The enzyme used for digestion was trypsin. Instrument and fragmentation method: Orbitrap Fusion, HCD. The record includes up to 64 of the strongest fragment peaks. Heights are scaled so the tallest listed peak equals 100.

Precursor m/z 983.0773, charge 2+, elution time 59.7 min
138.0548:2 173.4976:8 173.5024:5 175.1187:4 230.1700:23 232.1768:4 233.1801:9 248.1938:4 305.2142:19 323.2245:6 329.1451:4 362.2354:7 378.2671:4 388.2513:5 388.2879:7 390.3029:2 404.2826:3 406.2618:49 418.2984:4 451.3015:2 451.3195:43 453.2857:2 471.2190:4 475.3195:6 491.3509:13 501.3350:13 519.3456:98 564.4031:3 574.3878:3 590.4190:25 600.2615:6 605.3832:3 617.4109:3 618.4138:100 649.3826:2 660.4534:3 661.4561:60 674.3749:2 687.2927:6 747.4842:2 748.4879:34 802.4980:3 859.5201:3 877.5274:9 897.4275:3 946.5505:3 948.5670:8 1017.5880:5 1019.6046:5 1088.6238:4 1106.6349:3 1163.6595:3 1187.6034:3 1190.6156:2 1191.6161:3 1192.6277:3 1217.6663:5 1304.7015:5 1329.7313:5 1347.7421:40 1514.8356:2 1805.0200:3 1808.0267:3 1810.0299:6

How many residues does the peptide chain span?
Number of residues: 14.

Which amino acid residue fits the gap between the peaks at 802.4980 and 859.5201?
The interval measures 57.0221 and matches glycine (G), residue mass 57.0215.

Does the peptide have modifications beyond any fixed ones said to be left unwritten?
The answer is yes: a TMTpro tag on the N-terminus and a TMTpro tag on K14.

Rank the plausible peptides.
[+304.2071]-TLVPSGSAAESPLK[+304.2071] (near certain)

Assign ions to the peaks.
305.2142 tag ion
329.1451 int. PSGS
378.2671 a1
406.2618 b1
451.3195 y1
471.2190 int. PSGSAA
491.3509 a2
501.3350 b2-H2O
519.3456 b2
564.4031 y2
590.4190 a3
618.4138 b3
661.4561 y3
674.3749 y11++
748.4879 y4
802.4980 b5
859.5201 b6
877.5274 y5
946.5505 b7
948.5670 y6
1017.5880 b8
1019.6046 y7
1088.6238 b9
1106.6349 y8
1163.6595 y9
1217.6663 b10
1304.7015 b11
1329.7313 y11-H2O
1347.7421 y11
1514.8356 b13

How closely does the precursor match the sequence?
The calculated m/z equals 983.0792; accordingly, the error equals -2.0 ppm.

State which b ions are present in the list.
b1, b2, b3, b5, b6, b7, b8, b9, b10, b11 and b13.

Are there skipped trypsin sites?
None present.